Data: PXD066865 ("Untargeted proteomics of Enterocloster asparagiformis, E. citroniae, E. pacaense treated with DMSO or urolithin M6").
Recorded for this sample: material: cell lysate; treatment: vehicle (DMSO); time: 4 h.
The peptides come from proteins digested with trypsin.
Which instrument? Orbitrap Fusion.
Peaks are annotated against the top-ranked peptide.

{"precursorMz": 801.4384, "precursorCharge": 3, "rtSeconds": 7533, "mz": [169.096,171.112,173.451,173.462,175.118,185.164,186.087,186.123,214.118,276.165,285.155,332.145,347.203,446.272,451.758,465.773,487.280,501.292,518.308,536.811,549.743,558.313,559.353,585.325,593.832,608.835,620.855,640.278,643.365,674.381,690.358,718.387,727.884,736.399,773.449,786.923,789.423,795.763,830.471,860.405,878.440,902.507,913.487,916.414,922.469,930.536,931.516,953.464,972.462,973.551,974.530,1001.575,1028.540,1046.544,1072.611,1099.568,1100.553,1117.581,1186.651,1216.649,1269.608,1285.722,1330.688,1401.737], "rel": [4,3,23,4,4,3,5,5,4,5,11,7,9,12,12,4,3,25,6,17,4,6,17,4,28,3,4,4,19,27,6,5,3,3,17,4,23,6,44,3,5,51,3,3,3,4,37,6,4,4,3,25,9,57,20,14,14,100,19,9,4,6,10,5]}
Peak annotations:
* 175.12 = y1 +R
* 276.17 = y2 +T
* 347.20 = y3 +A
* 446.27 = y4 +V
* 559.35 = y5 +I
* 674.38 = y6 +D
* 773.45 = y7 +V
* 830.47 = y8 +G
* 931.52 = y9 +T
* 1046.54 = y10 +D
* 1117.58 = y11 +A
* 1216.65 = y12 +V
* 608.84 = y12++
* 1330.69 = y13 +N
* 1401.74 = y14 +A
* 169.10 = b2 +AP
* 518.31 = b5 +VHI
* 690.36 = b7 +GD
* 789.42 = b8 +V
* 902.51 = b9 +I
* 451.76 = b9++
* 1001.58 = b10 +V
* 501.29 = b10++
* 1072.61 = b11 +A
* 536.81 = b11++
* 1186.65 = b12 +N
* 593.83 = b12++
* 1285.72 = b13 +V
* 643.37 = b13++
* 736.40 = b15++ +AD
* 786.92 = b16++ +T
* 922.47 = b19++ +GVD
* 1099.57 = y11-H2O
* 1100.55 = y11-NH3
* 727.88 = b15-NH3++
* 795.76 = prec-NH3+++
* 171.11 = int. IG
* 186.09 = int. AN
* 186.12 = int. NV-CO
* 214.12 = int. NV
* 285.16 = int. VAN
Top candidate: APVHIGDVIVANVADTGVDIVATR (firm)
PTMs: none
Chemical formula: C105H176N30O34
Observed mass: 2401.293 Da